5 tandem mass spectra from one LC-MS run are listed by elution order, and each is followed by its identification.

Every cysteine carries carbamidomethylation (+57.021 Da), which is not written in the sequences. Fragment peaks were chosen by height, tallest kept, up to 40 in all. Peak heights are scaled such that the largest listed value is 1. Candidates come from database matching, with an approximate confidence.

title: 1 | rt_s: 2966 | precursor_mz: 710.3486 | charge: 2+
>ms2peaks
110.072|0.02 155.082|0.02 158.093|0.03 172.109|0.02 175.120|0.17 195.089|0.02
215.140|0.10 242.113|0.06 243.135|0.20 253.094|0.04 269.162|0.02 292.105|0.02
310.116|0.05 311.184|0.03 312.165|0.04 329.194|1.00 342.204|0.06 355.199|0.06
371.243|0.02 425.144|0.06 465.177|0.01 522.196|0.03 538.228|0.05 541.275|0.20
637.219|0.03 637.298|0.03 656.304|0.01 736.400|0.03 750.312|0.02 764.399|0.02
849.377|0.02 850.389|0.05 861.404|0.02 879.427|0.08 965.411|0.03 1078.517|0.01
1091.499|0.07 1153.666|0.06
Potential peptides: {"LEVLDGHDPDPGR": 0.99}
Mods: none; Precursor neutral mass: 1418.683 Da; Order not shown by the fragments: L1-E2, G6-H7, P9-D10, P11-G12
Fragment ions:
mz,ion
110.072,imm. H
155.082,int PG
158.093,y1-17
175.120,y1
195.089,int GH
215.140,a2
243.135,b2
253.094,int HD
310.116,int DGH
311.184,y3-18
312.165,y3-17
329.194,y3
342.204,b3
425.144,int DGHD
465.177,int HDPD
541.275,y5
656.304,y6
736.400,a7
764.399,b7
850.389,y8
879.427,b8
965.411,y9
1091.499,b10

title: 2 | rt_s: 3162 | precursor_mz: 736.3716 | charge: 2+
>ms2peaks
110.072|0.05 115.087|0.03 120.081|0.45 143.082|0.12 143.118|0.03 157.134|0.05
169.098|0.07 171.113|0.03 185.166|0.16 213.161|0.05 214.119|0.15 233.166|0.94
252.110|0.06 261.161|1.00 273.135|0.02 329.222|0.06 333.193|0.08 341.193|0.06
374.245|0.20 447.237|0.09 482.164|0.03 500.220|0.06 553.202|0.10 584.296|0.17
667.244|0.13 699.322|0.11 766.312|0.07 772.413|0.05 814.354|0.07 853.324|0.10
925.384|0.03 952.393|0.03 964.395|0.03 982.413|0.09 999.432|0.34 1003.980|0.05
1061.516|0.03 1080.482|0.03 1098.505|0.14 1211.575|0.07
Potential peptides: {"LFLVGQDDHNWK": 0.99}
Mods: none; Precursor neutral mass: 1470.729 Da; Order not shown by the fragments: L1-F2, G5-Q6, W11-K12
Fragment ions:
mz,ion
110.072,imm. H
120.081,imm. F
185.166,int LV-28
213.161,int LV
233.166,a2
252.110,int HN
261.161,b2
333.193,y2
374.245,b3
447.237,y3
482.164,int DDHN
500.220,y8^2
584.296,y4
699.322,y5
814.354,y6
925.384,y7-17
982.413,y8-17
999.432,y8
1080.482,y9-18
1098.505,y9
1211.575,y10

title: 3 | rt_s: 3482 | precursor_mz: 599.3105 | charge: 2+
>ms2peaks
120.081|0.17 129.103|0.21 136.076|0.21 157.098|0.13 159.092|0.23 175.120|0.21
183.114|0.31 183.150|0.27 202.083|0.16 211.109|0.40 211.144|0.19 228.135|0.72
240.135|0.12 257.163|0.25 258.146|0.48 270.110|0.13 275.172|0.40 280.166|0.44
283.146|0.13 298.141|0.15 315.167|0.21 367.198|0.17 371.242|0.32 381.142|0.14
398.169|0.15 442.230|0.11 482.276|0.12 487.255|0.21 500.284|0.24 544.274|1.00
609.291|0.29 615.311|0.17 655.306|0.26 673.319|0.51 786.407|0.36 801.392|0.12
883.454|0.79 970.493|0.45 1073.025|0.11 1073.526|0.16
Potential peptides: {"LNSPLEGPDQK": 0.99}
Mods: none; Precursor neutral mass: 1196.606 Da; Order not shown by the fragments: L1-N2, P8-D9, Q10-K11
Fragment ions:
mz,ion
129.103,y1-18
183.150,int PL-28
202.083,int NS
211.109,b2-17
211.144,int PL
228.135,b2
257.163,y2-18
258.146,y2-17
270.110,int GPD
275.172,y2
298.141,b3-17
315.167,b3
398.169,int GPDQ
442.230,y8^2
487.255,y4
544.274,y5
609.291,int PLEGPD
655.306,y6-18
673.319,y6
786.407,y7
883.454,y8
970.493,y9

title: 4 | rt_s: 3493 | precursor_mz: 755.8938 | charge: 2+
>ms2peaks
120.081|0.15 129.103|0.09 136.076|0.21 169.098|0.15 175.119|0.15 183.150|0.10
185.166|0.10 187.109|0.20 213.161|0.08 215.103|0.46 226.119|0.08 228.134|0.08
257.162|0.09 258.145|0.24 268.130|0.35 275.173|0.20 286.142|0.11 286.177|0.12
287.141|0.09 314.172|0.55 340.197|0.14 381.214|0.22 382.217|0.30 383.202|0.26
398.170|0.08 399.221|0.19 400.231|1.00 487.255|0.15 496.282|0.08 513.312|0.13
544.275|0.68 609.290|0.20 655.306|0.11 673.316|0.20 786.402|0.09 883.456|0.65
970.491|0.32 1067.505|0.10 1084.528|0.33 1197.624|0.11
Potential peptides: {"VDVLNSPLEGPDQK": 0.99}
Mods: none; Precursor neutral mass: 1509.773 Da; Order not shown by the fragments: V1-D2, P11-D12, Q13-K14
Fragment ions:
mz,ion
129.103,y1-18
185.166,int VL-28
187.109,a2
213.161,int VL
215.103,b2
228.134,int LN
257.162,y2-18
258.145,y2-17
275.173,y2
286.177,a3
314.172,b3
398.170,int GPDQ
487.255,y4
544.275,y5
609.290,int PLEGPD
655.306,y6-18
673.316,y6
786.402,y7
883.456,y8
970.491,y9
1067.505,y10-17
1084.528,y10
1197.624,y11

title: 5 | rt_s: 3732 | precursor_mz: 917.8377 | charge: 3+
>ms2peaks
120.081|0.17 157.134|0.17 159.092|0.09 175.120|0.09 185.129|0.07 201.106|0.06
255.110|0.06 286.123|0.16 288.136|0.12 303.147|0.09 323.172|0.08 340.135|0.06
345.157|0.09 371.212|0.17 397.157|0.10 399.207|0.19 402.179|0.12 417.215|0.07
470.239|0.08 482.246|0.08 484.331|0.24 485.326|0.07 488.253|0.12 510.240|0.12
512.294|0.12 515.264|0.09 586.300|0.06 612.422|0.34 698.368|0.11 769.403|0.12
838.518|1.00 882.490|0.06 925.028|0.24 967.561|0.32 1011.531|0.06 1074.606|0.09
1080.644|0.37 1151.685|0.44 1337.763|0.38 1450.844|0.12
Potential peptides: {"ALGGSFAGLEPMGLLWALEPEKPLVR": 0.90}
Mods: none; Precursor neutral mass: 2750.491 Da; Order not shown by the fragments: A1-L2, G3-A7, G8-E10, P11-L14, P20-E21, P23-V25
Fragment ions:
mz,ion
120.081,imm. F
157.134,a2
159.092,imm. W
175.120,y1
185.129,b2
286.123,int PMG
371.212,int LWA
399.207,int PMGL
484.331,y4
512.294,int PMGLL
515.264,b6-18
586.300,b7-18
612.422,y5
698.368,int PMGLLW
838.518,y7
925.028,y16^2
967.561,y8
1074.606,y19^2
1080.644,y9
1151.685,y10
1337.763,y11
1450.844,y12

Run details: The sample under study is from Homo sapiens. The technique used to fragment the peptides was HCD.